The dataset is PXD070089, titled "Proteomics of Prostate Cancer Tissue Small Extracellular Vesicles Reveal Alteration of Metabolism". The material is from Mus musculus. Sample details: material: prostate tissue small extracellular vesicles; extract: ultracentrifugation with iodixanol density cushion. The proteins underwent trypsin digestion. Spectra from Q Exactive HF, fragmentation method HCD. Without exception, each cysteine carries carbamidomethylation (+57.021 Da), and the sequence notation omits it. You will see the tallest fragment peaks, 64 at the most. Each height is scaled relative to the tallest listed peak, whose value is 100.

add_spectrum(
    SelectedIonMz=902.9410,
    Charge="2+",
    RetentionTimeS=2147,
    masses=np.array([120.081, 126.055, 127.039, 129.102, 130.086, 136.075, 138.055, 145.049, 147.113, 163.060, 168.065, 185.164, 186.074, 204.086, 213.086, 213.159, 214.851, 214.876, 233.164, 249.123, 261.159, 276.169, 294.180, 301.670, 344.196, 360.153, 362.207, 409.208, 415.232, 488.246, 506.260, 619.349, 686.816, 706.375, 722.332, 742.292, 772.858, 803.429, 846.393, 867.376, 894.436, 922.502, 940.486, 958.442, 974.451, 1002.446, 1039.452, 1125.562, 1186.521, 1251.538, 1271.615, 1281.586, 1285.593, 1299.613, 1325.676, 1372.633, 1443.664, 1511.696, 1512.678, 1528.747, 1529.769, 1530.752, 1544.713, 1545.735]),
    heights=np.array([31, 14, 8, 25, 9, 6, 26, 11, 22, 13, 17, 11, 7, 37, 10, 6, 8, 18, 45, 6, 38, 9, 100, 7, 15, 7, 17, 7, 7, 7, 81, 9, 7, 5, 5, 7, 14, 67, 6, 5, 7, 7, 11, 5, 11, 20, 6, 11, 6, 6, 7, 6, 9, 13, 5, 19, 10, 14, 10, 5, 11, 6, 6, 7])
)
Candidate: LFTASCGQHPSLPDFK
Match confidence: 99%
Close rivals: none found
Formula: C81H121N21O24S | Theoretical neutral mass: 1803.8614 Da | Error: +3.3 ppm | Explained intensity: 71% | Protein: Mucin-2 (Fcgbpl1, E9PVG8) | Species: Mus musculus | Neutral mass: 1803.867 Da | Cleavage: one end was not made by the enzyme | Residues whose order the peaks leave open: G7-Q8
Ion assignments: y1 = 147.113, y2 = 294.180, y3 = 409.208, y4 = 506.260, y5 = 619.349, y6 = 706.375, y7 = 803.429, y8 = 940.486, y10 = 1125.562, y11 = 1285.593, y12 = 1372.633, y12^2+ = 686.816, y13 = 1443.664, y13^2+ = 722.332, y14 = 1544.713, y14^2+ = 772.858, y15^2+ = 846.393, b2 = 261.159, b3 = 362.207, b9 = 1002.446, b11 = 1186.521, b12 = 1299.613, b14 = 1511.696, y1-18 = 129.102, y1-17 = 130.086, y2-18 = 276.169, y4-18 = 488.246, b3-18 = 344.196, b4-18 = 415.232, a2 = 233.164, a9 = 974.451, a12 = 1271.615, int. PD = 213.086, int. FT = 249.123, int. PDF = 360.153, imm F = 120.081